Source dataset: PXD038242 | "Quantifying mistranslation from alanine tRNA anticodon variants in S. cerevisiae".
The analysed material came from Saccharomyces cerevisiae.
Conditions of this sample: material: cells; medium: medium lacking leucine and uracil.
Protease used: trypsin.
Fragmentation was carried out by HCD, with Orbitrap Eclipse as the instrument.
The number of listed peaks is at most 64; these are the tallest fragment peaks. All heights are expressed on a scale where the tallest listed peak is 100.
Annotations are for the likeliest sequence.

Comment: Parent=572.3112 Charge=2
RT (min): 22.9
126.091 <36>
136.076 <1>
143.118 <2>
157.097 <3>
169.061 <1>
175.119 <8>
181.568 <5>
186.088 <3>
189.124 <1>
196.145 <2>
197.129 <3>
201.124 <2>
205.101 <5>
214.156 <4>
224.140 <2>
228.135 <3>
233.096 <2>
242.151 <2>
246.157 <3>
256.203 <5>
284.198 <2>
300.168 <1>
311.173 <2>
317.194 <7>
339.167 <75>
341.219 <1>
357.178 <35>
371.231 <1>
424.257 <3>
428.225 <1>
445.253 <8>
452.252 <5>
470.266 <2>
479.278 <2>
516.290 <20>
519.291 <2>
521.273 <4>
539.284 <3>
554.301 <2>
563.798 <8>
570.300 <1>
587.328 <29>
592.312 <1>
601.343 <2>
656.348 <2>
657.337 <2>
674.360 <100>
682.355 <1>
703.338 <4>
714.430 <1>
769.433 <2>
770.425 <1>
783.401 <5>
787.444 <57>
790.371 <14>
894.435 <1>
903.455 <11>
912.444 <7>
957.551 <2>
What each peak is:
  126.09 imm. K(ac)-NH3
  143.12 imm. K(ac)
  169.06 b2-H2O
  175.12 y1
  201.12 LS internal
  228.14 GK(+42.01) internal
  246.16 y2
  256.20 K(+42.01)L-CO internal
  284.20 K(+42.01)L internal
  300.17 y3-NH3
  317.19 y3
  339.17 b3-H2O
  341.22 GK(+42.01)L internal
  357.18 b3
  371.23 K(+42.01)LS internal
  428.23 y4-NH3
  445.25 y4
  452.25 b4-H2O
  470.27 b4
  479.28 y9^2
  516.29 y5
  539.28 b5-H2O
  563.80 precursor-NH3^2
  570.30 y6-NH3
  587.33 y6
  656.35 y7-H2O
  657.34 y7-NH3
  674.36 y7
  769.43 y8-H2O
  770.43 y8-NH3
  787.44 y8
  957.55 y9
Likeliest peptide: EGK(+42.01)LSAAQAAR
Chance of being right: 0.99
Competing matches: none in contention
Mods: acetylation on K3
Theoretical neutral mass: 1142.6044 Da
Precursor error: +3.0 ppm
Share of listed intensity explained: 82%
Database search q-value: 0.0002
Protein match: Serine/threonine-protein phosphatase 2B catalytic subunit A2 (CMP2, P14747)
Residues: 107-117
Taxon: Saccharomyces cerevisiae
Residues whose order the peaks leave open: E1-G2